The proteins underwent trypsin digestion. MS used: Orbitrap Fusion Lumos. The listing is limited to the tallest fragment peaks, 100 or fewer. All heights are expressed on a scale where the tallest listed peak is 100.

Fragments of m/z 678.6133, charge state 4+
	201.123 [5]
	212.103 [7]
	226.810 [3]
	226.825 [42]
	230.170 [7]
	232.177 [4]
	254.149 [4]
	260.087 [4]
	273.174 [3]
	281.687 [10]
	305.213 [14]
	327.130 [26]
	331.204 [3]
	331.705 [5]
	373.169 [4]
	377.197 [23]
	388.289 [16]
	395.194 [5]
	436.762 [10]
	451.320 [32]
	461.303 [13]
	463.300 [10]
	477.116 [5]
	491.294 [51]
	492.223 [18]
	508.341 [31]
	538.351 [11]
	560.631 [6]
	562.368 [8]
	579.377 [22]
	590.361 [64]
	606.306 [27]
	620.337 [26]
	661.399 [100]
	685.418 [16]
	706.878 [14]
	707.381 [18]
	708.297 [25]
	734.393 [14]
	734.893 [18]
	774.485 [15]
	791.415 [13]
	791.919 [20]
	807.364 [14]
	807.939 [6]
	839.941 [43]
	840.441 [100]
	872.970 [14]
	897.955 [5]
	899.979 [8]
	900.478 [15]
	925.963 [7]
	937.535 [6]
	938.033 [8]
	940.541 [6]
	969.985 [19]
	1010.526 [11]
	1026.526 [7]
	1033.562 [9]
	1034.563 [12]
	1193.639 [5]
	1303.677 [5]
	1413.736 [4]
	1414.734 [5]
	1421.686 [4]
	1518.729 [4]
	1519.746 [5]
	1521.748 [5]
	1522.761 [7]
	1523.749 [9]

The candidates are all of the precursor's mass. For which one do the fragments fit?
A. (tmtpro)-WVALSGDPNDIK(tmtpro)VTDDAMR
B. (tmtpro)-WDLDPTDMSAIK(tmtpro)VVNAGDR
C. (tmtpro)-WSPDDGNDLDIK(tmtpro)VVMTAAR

Choice A, (tmtpro)-WVALSGDPNDIK(tmtpro)VTDDAMR. Number of matched b and y ions: 14 for A, 3 for B and 2 for C.

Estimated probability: 99%
Peak assignments:
- 260.087: int. SGD
- 305.213: cleaved tag
- 327.130: int. DPN
- 373.169: int. LSGD
- 377.197: y3
- 463.300: a1
- 491.294: b1
- 492.223: y4
- 562.368: a2
- 590.361: b2
- 620.337: y8^2+
- 661.399: b3
- 708.297: y6
- 734.393: y10^2+
- 734.893: y10^2+ 13C
- 774.485: b4
- 791.415: y11^2+
- 791.919: y11^2+ 13C
- 807.364: y7
- 839.941: y12^2+
- 925.963: y14^2+
- 1033.562: b7